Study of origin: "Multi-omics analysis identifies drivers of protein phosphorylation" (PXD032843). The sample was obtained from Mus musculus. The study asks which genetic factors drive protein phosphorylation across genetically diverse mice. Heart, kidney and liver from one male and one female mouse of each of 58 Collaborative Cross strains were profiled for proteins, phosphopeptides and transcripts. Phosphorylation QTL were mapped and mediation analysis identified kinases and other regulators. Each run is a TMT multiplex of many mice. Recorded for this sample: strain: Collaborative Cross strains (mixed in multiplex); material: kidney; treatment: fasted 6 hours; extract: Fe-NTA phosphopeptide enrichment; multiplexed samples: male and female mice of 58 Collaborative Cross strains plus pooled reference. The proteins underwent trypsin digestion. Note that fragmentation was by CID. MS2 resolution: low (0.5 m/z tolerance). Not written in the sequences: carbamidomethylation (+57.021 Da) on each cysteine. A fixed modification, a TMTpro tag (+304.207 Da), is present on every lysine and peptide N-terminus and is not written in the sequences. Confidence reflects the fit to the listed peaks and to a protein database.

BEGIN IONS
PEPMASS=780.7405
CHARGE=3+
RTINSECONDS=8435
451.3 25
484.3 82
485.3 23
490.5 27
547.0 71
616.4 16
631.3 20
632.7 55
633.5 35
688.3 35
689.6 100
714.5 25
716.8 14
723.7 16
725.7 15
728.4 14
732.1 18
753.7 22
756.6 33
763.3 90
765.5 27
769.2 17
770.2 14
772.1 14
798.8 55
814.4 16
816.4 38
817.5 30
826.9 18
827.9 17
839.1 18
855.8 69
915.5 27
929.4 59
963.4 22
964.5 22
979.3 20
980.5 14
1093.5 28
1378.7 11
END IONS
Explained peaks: y4 484.3, y5 +F 631.3, y6 +G 688.3, y8 +AG 816.4, y9 +F 963.4, y14^2+ 716.8, y15^2+ +P 765.5, y16^2+ +P 814.4, b7 979.3, b10^2+ +LGD 632.7, b11^2+ +L 689.6, b12^2+ +F 763.3, b13^2+ +A 798.8, b14^2+ +G 826.9, b15^2+ +G 855.8, b16^2+ +F 929.4, y7-NH3 728.4, y4 13C 485.3
Proposed peptide: GGNT[Phospho]PPALGDLFAGGFPVLR - secure
PTMs: phosphorylation on T4
Molecular formula: C98[13C]7H164N25[15N]2O31P
Precursor mass error: -0.1 ppm
Intensity explained: 60%
Bond coverage: 11 of 19
From protein: WAS/WASL-interacting protein family member 3 (Wipf3, P0C7L0)
Taxon: Mus musculus
Neutral mass: 2339.200 Da